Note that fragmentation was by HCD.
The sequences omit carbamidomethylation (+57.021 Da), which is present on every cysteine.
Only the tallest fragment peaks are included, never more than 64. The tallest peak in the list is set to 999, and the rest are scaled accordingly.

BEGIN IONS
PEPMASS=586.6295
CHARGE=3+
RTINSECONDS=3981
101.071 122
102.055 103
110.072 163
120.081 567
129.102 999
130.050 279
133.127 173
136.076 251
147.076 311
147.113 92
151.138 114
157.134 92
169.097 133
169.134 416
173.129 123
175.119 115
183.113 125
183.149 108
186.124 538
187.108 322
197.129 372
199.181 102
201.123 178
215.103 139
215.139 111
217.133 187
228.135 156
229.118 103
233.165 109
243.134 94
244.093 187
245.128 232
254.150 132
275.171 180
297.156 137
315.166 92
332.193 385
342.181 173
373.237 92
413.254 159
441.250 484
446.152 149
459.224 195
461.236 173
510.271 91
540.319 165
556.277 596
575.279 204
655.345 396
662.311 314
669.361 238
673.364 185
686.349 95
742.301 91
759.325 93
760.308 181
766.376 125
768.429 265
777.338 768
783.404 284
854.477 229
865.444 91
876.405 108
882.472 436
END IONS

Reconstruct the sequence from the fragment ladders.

The uncharged mass of the precursor at m/z 586.6295 (3+) is 1756.867 Da.

Reading the y ions from the C-terminus, with water plus a proton (19.018) as the start:
y1 147.076: +128.058 = Q
y2 275.171: +128.095 = K
y3 332.193: +57.022 = G
y4 461.236: +129.043 = E
y5 575.279: +114.043 = N
y6 662.311: +87.032 = S
y7 777.338: +115.027 = maybe D
y8 876.405: +99.067 = V
Whole peptide (MH+) minus the last y ion: 881.47 = a stretch that the mass alone does not identify

b ladder from the N-terminus, baseline proton = 1.007:
b2 197.129: +196.122 = tentatively P + V, order unknown
b4 441.250: +244.121 = tentatively F + P, or L/I + M, order unknown
b5 540.319: +99.069 = V
b6 655.345: +115.026 = D
b7 768.429: +113.084 = L/I
b8 882.472: +114.043 = N

Reading, N- to C-terminus: [196.122][244.121]VDLNV[115.027]SNEGKQ (unresolved stretches are given as masses). Mass does not tell L from I, so L stands for either.

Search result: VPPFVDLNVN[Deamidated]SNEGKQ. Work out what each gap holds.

196.122 Da is VP, whose residues add up to 196.121.
244.121 Da is PF, whose residues add up to 244.121.
115.027 Da is N[Deamidated], whose residues add up to 115.027.
The peptide's calculated mass is 1756.863 Da.

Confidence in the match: secure
Interpreted peaks: imm(Q) 101.071 | imm(E) 102.055 | imm(F) 120.081 | y1-NH3 130.050 | y1 147.076 | a2 169.134 | internal-GK 186.124 | internal-VD-CO 187.108 | b2 197.129 | internal-DL-CO 201.123 | internal-VD 215.103 | internal-PF-CO 217.133 | internal-LN 228.135 | internal-DL 229.118 | internal-NE 244.093 | internal-PF 245.128 | y2 275.171 | y3-NH3 315.166 | y3 332.193 | internal-PPF 342.181 | a4 413.254 | b4 441.250 | internal-N[Deamidated]SNE 446.152 | internal-PFVD 459.224 | y4 461.236 | b5 540.319 | internal-PPFVD 556.277 | y5 575.279 | b6 655.345 | y6 662.311 | internal-PPFVDL 669.361 | internal-PFVDLN 686.349 | y7-H2O 759.325 | y7-NH3 760.308 | b7 768.429 | y7 777.338 | a8 854.477 | b8-NH3 865.444 | y8 876.405 | b8 882.472